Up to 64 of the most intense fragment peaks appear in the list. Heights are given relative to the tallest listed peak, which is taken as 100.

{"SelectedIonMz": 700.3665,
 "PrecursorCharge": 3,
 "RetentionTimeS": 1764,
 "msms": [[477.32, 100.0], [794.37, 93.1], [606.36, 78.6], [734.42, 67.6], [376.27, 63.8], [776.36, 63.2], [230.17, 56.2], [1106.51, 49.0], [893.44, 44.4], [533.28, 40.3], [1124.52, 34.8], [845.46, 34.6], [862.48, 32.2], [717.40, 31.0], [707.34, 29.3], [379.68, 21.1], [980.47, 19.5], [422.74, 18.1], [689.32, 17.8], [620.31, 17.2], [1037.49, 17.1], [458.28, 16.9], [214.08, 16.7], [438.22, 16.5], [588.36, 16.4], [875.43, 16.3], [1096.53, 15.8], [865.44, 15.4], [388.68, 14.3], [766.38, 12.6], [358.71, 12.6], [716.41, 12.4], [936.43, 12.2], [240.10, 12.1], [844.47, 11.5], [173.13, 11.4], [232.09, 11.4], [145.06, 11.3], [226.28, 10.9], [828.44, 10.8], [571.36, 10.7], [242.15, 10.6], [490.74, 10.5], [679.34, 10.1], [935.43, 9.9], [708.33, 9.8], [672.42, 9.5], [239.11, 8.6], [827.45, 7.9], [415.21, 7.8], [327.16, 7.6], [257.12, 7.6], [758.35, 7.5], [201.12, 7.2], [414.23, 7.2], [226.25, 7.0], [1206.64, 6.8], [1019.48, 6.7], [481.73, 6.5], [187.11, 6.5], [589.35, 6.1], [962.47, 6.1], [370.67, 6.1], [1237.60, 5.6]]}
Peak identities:
  376.27 y1+
  477.32 y2+
  606.36 y3+
  734.42 y4+
  862.48 y5+
  1206.64 y9+
  533.28 b3+
  620.31 b4+
  707.34 b5+
  794.37 b6+
  893.44 b7+
  980.47 b8+
  1037.49 b9+
  1124.52 b10+
  1237.60 b11+
  588.36 y3-H2O+
  716.41 y4-H2O+
  717.40 y4-NH3+
  358.71 y4-H2O++
  844.47 y5-H2O+
  845.46 y5-NH3+
  422.74 y5-H2O++
  689.32 b5-H2O+
  776.36 b6-H2O+
  875.43 b7-H2O+
  962.47 b8-H2O+
  1019.48 b9-H2O+
  1106.51 b10-H2O+
  679.34 a5+
  766.38 a6+
  865.44 a7+
  1096.53 a10+
  145.06 internal-SG
  173.13 internal-SL-CO
  187.11 internal-SV
  201.12 internal-SL
  214.08 internal-SGS-H2O
  232.09 internal-SGS
  242.15 internal-LQ
  257.12 internal-QQ
  230.17 tag ion
First choice: (tmt)-STDSSSVSGSLQQETK(tmt) (confidence 99%)
Chemical formula: C80[13C]8H149N21[15N]2O35
Calculated monoisotopic mass: 2098.0796 Da
Intensity explained: 83%
Bond coverage: 13 of 15
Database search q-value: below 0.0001
Species: Homo sapiens
Measured neutral mass: 2098.078 Da

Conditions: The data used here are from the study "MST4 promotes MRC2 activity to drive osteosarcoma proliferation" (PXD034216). The sample comes from Homo sapiens. The sample: strain: SaOS-2; material: osteosarcoma cells; tmt mix: MST4 overexpression and empty vector control, three replicates each. Digested with trypsin. Recorded with HCD fragmentation (instrument: Orbitrap Fusion).